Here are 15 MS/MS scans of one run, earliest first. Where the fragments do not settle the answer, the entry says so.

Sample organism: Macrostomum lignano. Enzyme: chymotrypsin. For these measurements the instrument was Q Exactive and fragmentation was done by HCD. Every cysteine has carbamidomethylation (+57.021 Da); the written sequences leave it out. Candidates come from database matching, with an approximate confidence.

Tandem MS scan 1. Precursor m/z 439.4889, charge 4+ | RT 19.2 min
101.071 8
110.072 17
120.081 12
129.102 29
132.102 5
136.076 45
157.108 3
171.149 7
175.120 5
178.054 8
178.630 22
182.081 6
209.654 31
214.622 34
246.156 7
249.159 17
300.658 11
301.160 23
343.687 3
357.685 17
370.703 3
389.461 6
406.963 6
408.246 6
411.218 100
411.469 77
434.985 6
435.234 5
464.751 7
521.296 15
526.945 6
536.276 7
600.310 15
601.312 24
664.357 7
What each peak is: 132.10 is y1+ +L, 408.25 is y7++, 521.30 is y9++ +PE, 664.36 is y12++ +SAQ, 157.11 is b2++ +RR, 214.62 is b3++ +D, 357.69 is b6++ +SAQ, 434.99 is parent-H2O++++, 435.23 is parent-NH3++++, 101.07 is Q immonium
Putative peptide: RRDSAQPERQVRGSL (confidence 90%)
Modified residues: none; Intensity explained: 18%; Bond coverage: 5 of 14; Residues the ladder does not order: S4-Q6, P7-E8, R9-S14

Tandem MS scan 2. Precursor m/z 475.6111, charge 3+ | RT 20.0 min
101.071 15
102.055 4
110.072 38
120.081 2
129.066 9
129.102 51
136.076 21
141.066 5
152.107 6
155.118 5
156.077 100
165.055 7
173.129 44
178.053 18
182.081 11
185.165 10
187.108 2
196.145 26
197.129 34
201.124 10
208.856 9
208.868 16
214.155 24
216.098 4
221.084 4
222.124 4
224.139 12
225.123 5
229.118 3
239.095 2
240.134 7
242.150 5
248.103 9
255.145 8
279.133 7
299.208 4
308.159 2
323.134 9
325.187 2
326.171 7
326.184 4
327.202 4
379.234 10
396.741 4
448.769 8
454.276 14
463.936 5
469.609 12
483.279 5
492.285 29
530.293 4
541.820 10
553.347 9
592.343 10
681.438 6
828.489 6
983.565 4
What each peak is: 156.08 is y1+ +H, 255.15 is y2+ +V, 326.18 is y3+ +A, 454.28 is y4+ +K, 553.35 is y5+ +V, 681.44 is y6+ +K, 448.77 is y8++ +SQ, 983.57 is y9+ +S, 492.29 is y9++, 541.82 is y10++ +V, 592.34 is y11++ +T, 242.15 is b2+ +QL, 396.74 is y7-NH3++, 483.28 is y9-H2O++, 224.14 is b2-H2O+, 225.12 is b2-NH3+, 325.19 is b3-H2O+, 326.17 is b3-NH3+, 101.07 is a1+, 214.16 is a2+, 469.61 is parent-H2O+++, 173.13 is int. TV-CO, 187.11 is int. VS, 201.12 is int. TV, 216.10 is int. SQ, 299.21 is int. VKA, 110.07 is H immonium
Putative peptide: QLTVSSQKVKAVH (confidence 99%)
Modified residues: none; Intensity explained: 56%; Bond coverage: 10 of 12; Residues the ladder does not order: Q1-L2, S6-Q7

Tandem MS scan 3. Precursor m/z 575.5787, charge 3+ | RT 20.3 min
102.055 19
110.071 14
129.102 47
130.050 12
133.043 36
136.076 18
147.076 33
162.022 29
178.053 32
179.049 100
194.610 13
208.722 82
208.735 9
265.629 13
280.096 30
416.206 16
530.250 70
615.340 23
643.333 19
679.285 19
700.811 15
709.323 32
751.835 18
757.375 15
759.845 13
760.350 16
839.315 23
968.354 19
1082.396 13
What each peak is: 179.05 is y1+ +C, 280.10 is y2+ +T, 679.29 is y6+, 839.32 is y7+ +C, 968.35 is y8+ +E, 1082.40 is y9+ +N, 416.21 is b3+ +RCV, 530.25 is b4+ +N, 265.63 is b4++, 643.33 is b5+ +I, 757.38 is b6+ +N, 615.34 is a5+, 102.06 is E immonium, 133.04 is C(cam) immonium
Putative peptide: RCVNINECDRGATC (confidence 99%)
Modified residues: only the fixed ones; Intensity explained: 52%; Bond coverage: 8 of 13; Residues the ladder does not order: R1-V3, D9-A12

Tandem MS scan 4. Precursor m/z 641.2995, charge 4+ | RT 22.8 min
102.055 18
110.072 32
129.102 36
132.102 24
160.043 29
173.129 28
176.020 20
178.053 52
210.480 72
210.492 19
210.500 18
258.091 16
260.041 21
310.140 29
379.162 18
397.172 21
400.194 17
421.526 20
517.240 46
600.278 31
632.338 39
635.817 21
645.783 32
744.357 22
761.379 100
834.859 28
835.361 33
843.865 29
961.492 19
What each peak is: 132.10 is y1+ +L, 632.34 is y5+, 761.38 is y6+ +E, 961.49 is y8+ +SI, 635.82 is y11++ +PPD, 400.19 is b3+ +QRD, 517.24 is b8++, 645.78 is b10++ +PC, 843.87 is b14++, 744.36 is y6-NH3+, 834.86 is b14-H2O++, 258.09 is int. PC, 310.14 is int. PPD, 397.17 is int. PPDS, 102.06 is E immonium, 110.07 is H immonium, 835.36 is b14-H2O++ 13C
Putative peptide: QRDCKAHHPCPPDSIEERSQL as its M+2 isotope (confidence 90%)
Modified residues: only the fixed ones; Intensity explained: 59%; Bond coverage: 8 of 20; Residues the ladder does not order: Q1-D3, C4-H8, P9-C10, P11-D13, E17-Q20

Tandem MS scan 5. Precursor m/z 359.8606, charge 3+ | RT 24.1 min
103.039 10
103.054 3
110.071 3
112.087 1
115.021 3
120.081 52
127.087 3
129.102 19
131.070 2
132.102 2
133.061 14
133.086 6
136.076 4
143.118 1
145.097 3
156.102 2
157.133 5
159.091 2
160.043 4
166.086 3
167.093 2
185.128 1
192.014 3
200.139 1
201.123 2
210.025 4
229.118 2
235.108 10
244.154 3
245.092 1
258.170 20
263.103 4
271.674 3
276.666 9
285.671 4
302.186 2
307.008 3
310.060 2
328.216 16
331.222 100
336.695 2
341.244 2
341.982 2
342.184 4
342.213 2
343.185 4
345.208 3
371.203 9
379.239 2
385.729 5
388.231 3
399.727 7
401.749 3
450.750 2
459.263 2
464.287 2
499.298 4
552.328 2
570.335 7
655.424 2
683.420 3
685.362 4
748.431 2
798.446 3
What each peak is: 133.06 is y1+ +N, 371.20 is b3+ +RVD, 499.30 is b4+ +K, 570.34 is b5+ +A, 285.67 is b5++, 683.42 is b6+ +I, 342.21 is b6++, 798.45 is b7+ +D, 399.73 is b7++, 263.10 is y2-NH3+, 120.08 is b2-NH3++, 552.33 is b5-H2O+, 276.67 is b5-H2O++, 655.42 is a6+, 112.09 is R-NH3 immonium
Putative peptide: RVDKAIDFN (confidence 99%)
Modified residues: none; Intensity explained: 30%; Bond coverage: 6 of 8; Residues the ladder does not order: R1-D3

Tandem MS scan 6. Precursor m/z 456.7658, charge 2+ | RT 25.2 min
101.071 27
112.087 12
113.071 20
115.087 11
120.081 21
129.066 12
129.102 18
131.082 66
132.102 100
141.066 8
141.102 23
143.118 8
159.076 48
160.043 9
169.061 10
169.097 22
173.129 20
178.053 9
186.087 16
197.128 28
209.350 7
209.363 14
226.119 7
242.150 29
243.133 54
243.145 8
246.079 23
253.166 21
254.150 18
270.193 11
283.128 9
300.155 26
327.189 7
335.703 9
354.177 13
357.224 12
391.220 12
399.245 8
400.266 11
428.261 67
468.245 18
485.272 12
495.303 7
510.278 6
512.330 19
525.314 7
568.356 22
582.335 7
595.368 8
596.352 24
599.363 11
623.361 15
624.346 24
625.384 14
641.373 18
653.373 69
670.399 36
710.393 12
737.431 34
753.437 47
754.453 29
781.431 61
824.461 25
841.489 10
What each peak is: 132.10 is y1+ +L, 485.27 is y5+, 641.37 is y6+ +R, 754.45 is y7+ +L, 841.49 is y8+ +S, 159.08 is b2+ +AS, 428.26 is b4+ +LR, 525.31 is b5+ +P, 596.35 is b6+ +A, 653.37 is b7+ +G, 327.19 is b7++, 781.43 is b8+ +Q, 391.22 is b8++, 242.15 is y2-H2O+, 243.13 is y2-NH3+, 300.16 is y3-NH3+, 468.25 is y5-NH3+, 624.35 is y6-NH3+, 737.43 is y7-NH3+, 824.46 is y8-NH3+, 141.07 is b2-H2O+, 254.15 is b3-H2O+, 131.08 is a2+, 400.27 is a4+, 568.36 is a6+, 753.44 is a8+, 129.07 is int. AG, 141.10 is int. PA-CO, 169.10 is int. PA, 186.09 is int. GQ, 226.12 is int. PAG, 270.19 is int. LR, 354.18 is int. PAGQ, 357.22 is int. SLR, 101.07 is Q immonium, 112.09 is R-NH3 immonium
Putative peptide: ASLRPAGQL (confidence 99%)
Modified residues: none; Intensity explained: 72%; Bond coverage: 8 of 8; Residues the ladder does not order: none

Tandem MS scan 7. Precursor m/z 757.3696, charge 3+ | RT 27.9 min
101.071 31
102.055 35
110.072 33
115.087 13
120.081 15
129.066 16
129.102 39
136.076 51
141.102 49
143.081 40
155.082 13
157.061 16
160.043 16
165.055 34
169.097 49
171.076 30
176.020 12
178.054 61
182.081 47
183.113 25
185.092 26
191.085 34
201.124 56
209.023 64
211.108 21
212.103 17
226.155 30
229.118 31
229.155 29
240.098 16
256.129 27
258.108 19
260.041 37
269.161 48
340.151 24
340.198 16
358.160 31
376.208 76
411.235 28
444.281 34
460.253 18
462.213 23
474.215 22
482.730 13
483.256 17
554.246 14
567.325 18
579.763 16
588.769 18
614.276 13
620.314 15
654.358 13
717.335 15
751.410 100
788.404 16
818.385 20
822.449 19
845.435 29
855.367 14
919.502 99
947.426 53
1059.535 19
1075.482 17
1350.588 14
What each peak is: 269.16 is y2+ +HL, 340.20 is y3+ +A, 411.24 is y4+ +A, 567.33 is y6+ +GV, 654.36 is y7+ +S, 751.41 is y8+ +P, 376.21 is y8++, 822.45 is y9+ +A, 919.50 is y10+ +P, 460.25 is y10++, 462.21 is b4+, 717.34 is b7+ +PAS, 818.39 is b8+ +T, 947.43 is b9+ +E, 474.22 is b9++, 1075.48 is b10+ +Q, 588.77 is b11++ +T, 1350.59 is b13+ +SS, 579.76 is b11-H2O++, 191.09 is a2+, 256.13 is int. PAS, 483.26 is int. PSGVAA, 614.28 is int. PASTEQ, 101.07 is Q immonium, 102.06 is E immonium, 110.07 is H immonium
Putative peptide: SMSRPASTEQTSSPAPSGVAAHL as its M+1 isotope (confidence 99%)
Modified residues: none; Intensity explained: 43%; Bond coverage: 14 of 22; Residues the ladder does not order: S1-R4, P5-S7, G18-V19, H22-L23

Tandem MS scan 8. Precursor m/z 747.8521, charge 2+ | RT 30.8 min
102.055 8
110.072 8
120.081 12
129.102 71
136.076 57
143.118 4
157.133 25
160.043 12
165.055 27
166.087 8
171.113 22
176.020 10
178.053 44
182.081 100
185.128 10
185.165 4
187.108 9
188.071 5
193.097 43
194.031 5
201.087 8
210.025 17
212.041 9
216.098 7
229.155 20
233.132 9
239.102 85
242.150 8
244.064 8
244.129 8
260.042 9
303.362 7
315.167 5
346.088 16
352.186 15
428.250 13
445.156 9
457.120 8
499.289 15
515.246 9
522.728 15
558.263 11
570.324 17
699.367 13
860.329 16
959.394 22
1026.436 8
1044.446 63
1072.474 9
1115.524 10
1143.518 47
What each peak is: 182.08 is y1+ +Y, 239.10 is y2+ +G, 352.19 is y3+ +I, 185.13 is b2+ +AI, 428.25 is b4+ +KD, 499.29 is b5+ +A, 570.32 is b6+ +A, 699.37 is b7+ +E, 1044.45 is b10+ +DDD, 522.73 is b10++, 1143.52 is b11+ +V, 1026.44 is b10-H2O+, 157.13 is a2+, 1115.52 is a11+, 143.12 is int. IG-CO, 171.11 is int. IG, 201.09 is int. AE, 244.13 is int. KD, 315.17 is int. KDA, 346.09 is int. DDD, 445.16 is int. DDDV, 102.06 is E immonium, 136.08 is Y immonium
Putative peptide: AIKDAAEDDDVIGY (confidence 99%)
Modified residues: none; Intensity explained: 58%; Bond coverage: 9 of 13; Residues the ladder does not order: A1-I2, K3-D4

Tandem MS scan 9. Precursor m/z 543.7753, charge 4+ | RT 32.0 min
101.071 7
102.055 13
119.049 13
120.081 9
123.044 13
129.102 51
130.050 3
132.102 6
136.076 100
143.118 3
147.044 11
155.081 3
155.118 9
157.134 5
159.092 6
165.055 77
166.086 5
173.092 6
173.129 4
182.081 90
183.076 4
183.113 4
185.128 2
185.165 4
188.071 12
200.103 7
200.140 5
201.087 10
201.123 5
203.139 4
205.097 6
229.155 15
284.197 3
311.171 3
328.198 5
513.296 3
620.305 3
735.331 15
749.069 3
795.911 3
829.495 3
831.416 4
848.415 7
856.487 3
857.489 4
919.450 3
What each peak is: 182.08 is y1+ +Y, 200.14 is b2+ +KA, 328.20 is b3+ +Q, 620.31 is b5+ +YE, 735.33 is b6+ +D, 848.42 is b7+ +I, 919.45 is b8+ +A, 795.91 is b14++, 183.11 is b2-NH3+, 311.17 is b3-NH3+, 157.13 is int. IA-CO, 173.09 is int. AE-CO, 173.13 is int. SL-CO, 183.08 is int. AE-H2O, 185.13 is int. IA, 200.10 is int. AQ, 201.09 is int. AE, 201.12 is int. SL, 101.07 is Q immonium, 102.06 is E immonium, 136.08 is Y immonium
Putative peptide: KAQYEDIAQKSKAEAESLY (confidence 99%)
Modified residues: none; Intensity explained: 52%; Bond coverage: 8 of 18; Residues the ladder does not order: K1-A2, Y4-E5, Q9-E14, A15-L18

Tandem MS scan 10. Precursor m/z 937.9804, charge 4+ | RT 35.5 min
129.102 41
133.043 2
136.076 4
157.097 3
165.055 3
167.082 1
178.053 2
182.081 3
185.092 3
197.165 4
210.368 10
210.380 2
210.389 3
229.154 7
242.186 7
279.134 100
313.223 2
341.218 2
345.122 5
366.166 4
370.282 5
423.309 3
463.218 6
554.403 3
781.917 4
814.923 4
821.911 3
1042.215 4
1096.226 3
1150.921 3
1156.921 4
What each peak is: 182.08 is y1+ +Y, 279.13 is y2+ +P, 366.17 is y3+ +S, 463.22 is y4+ +P, 242.19 is b2+ +KI, 370.28 is b3+ +K, 554.40 is b5+ +AI, 423.31 is b4-H2O+, 157.10 is int. PS-CO, 167.08 is int. PS-H2O, 185.09 is int. PS, 313.22 is int. IKA, 345.12 is int. CPS, 133.04 is C(cam) immonium, 136.08 is Y immonium
Putative peptide: KIKAINSVLDEEEKCVDRVDRSTIPVQCPSPY as its M+3 isotope (confidence 60%) / another sequence or form (confidence 40%)

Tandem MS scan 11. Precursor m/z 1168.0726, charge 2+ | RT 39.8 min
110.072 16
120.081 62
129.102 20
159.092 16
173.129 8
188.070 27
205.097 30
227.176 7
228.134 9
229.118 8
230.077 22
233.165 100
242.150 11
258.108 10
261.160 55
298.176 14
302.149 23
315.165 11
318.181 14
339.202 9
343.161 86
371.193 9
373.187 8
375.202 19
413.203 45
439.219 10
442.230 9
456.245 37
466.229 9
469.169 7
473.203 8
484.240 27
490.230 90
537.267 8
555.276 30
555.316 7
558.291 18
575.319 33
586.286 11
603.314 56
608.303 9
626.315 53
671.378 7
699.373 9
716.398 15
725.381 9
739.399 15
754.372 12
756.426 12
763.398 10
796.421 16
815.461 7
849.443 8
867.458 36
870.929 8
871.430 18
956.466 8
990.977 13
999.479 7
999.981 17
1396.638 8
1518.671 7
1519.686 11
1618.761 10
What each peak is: 205.10 is y1+ +W, 318.18 is y2+ +L, 1518.67 is y13+, 261.16 is b2+ +FI, 375.20 is b3+ +N, 490.23 is b4+ +D, 603.31 is b5+ +L, 716.40 is b6+ +I, 815.46 is b7+ +V, 870.93 is b15++, 473.20 is b4-NH3+, 586.29 is b5-NH3+, 699.37 is b6-NH3+, 956.47 is b17-NH3++, 999.48 is b18-H2O++, 999.98 is b18-NH3++, 233.17 is a2+, 575.32 is a5+, 227.18 is int. LI, 228.13 is int. IN, 229.12 is int. DL, 230.08 is int. ND, 343.16 is int. IND, 456.25 is int. INDL, 469.17 is int. HDTD, 110.07 is H immonium, 120.08 is F immonium, 159.09 is W immonium, 871.43 is b15++ 13C, 1519.69 is y13+ 13C
Putative peptide: FINDLIVKSNQHDTDSTSLW as its M+2 isotope (confidence 85%) / another sequence or form (confidence 15%)
Modified residues: none; Intensity explained: 60%; Bond coverage: 9 of 19; Residues the ladder does not order: F1-I2, K8-D15, S16-S18

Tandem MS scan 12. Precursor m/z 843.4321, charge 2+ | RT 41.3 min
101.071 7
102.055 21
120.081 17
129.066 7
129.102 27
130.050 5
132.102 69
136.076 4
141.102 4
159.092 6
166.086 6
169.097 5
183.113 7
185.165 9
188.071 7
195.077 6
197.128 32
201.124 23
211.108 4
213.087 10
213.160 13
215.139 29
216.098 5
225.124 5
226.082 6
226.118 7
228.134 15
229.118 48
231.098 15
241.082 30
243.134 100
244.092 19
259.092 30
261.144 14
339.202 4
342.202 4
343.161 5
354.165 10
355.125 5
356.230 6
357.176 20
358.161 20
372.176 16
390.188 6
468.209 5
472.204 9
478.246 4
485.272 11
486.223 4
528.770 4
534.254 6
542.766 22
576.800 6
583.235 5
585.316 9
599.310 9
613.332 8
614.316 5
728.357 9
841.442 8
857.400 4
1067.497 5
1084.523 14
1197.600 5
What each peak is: 132.10 is y1+ +L, 261.14 is y2+ +E, 390.19 is y3+ +E, 228.13 is b2+ +LN, 356.23 is b3+ +K, 485.27 is b4+ +E, 613.33 is b5+ +Q, 728.36 is b6+ +D, 841.44 is b7+ +L, 478.25 is b8++ +N, 1084.52 is b9+ +E, 542.77 is b9++, 1197.60 is b10+ +I, 599.31 is b10++, 243.13 is y2-H2O+, 372.18 is y3-H2O+, 211.11 is b2-NH3+, 339.20 is b3-NH3+, 1067.50 is b9-NH3+, 534.25 is b9-NH3++, 342.20 is int. EIV, 343.16 is int. DLN, 357.18 is int. QDL, 358.16 is int. VEE, 472.20 is int. DLNE, 486.22 is int. EQDL, 101.07 is Q immonium, 102.06 is E immonium
Putative peptide: LNKEQDLNEIVEEL (confidence 99%)
Modified residues: none; Intensity explained: 49%; Bond coverage: 12 of 13; Residues the ladder does not order: L1-N2

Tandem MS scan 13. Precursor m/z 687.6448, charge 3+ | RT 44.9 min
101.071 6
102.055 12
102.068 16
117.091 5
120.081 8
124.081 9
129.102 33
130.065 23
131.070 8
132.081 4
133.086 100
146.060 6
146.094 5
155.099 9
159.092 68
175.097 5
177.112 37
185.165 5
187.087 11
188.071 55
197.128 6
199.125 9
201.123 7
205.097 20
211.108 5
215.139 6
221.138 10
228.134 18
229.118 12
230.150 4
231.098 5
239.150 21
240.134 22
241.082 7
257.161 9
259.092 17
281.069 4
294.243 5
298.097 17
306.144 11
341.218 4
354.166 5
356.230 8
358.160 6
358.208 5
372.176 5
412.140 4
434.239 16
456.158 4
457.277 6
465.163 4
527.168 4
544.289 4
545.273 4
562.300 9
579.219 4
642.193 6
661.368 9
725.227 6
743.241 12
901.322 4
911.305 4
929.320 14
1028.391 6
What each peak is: 205.10 is y1+ +W, 306.14 is y2+ +T, 434.24 is y3+ +K, 562.30 is y4+ +Q, 661.37 is y5+ +V, 298.10 is b2+ +CH, 412.14 is b3+ +N, 527.17 is b4+ +D, 642.19 is b5+ +D, 743.24 is b6+ +T, 929.32 is b7+ +W, 465.16 is b7++, 1028.39 is b8+ +V, 579.22 is b9++ +E, 187.09 is y1-H2O+, 544.29 is y4-H2O+, 545.27 is y4-NH3+, 725.23 is b6-H2O+, 911.31 is b7-H2O+, 456.16 is b7-H2O++, 901.32 is a7+, 341.22 is int. IVQ, 354.17 is int. EEI-H2O, 356.23 is int. VQK, 358.16 is int. VEE, 358.21 is int. QKT, 372.18 is int. EEI, 457.28 is int. VQKT, 101.07 is Q immonium, 102.06 is E immonium, 159.09 is W immonium
Putative peptide: CHNDDTWVEEIVQKTW as its M+1 isotope (confidence 99%)
Modified residues: only the fixed ones; Intensity explained: 38%; Bond coverage: 13 of 15; Residues the ladder does not order: C1-H2, E10-I11

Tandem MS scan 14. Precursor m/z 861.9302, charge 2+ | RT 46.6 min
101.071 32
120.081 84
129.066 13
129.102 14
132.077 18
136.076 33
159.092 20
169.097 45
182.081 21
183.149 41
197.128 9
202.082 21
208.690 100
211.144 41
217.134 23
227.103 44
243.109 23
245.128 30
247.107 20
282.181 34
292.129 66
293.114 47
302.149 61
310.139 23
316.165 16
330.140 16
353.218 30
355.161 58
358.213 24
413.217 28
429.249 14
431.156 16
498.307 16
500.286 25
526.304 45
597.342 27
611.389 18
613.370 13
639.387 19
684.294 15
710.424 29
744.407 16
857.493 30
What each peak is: 182.08 is y1+ +Y, 310.14 is y2+ +Q, 211.14 is b2+ +LP, 358.21 is b3+ +F, 526.30 is b5+ +PA, 639.39 is b6+ +I, 710.42 is b7+ +A, 857.49 is b8+ +F, 292.13 is y2-H2O+, 293.11 is y2-NH3+, 183.15 is a2+, 498.31 is a5+, 611.39 is a6+, 282.18 is int. PAI, 316.17 is int. FPA, 330.14 is int. QSN, 353.22 is int. PAIA, 355.16 is int. PEQ, 413.22 is int. PFPA, 429.25 is int. FPAI, 500.29 is int. PAIAF, 597.34 is int. PFPAIA, 684.29 is int. PEQSNQ, 101.07 is Q immonium, 120.08 is F immonium, 136.08 is Y immonium
Putative peptide: LPFPAIAFPEQSNQY as its M+1 isotope (confidence 99%)
Modified residues: none; Intensity explained: 63%; Bond coverage: 8 of 14; Residues the ladder does not order: L1-P2, P4-A5, P9-N13

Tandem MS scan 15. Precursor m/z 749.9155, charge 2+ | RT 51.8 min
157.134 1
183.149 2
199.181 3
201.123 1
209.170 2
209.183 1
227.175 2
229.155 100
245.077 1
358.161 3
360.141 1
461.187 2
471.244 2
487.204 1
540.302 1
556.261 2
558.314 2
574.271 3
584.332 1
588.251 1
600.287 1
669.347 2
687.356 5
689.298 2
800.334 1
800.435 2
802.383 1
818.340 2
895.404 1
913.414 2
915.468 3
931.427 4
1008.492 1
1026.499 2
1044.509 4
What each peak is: 229.16 is y2+ +PL, 227.18 is b2+ +II, 558.31 is b5+ +TTE, 687.36 is b6+ +E, 800.44 is b7+ +L, 915.47 is b8+ +D, 1044.51 is b9+ +E, 540.30 is b5-H2O+, 669.35 is b6-H2O+, 1026.50 is b9-H2O+, 199.18 is a2+, 245.08 is int. DE, 358.16 is int. ELD, 360.14 is int. TEE, 461.19 is int. TTEE, 471.24 is int. LDEL, 487.20 is int. EELD
Putative peptide: IITTEELDELIPL (confidence 99%)
Modified residues: none; Intensity explained: 82%; Bond coverage: 7 of 12; Residues the ladder does not order: T3-E5, P12-L13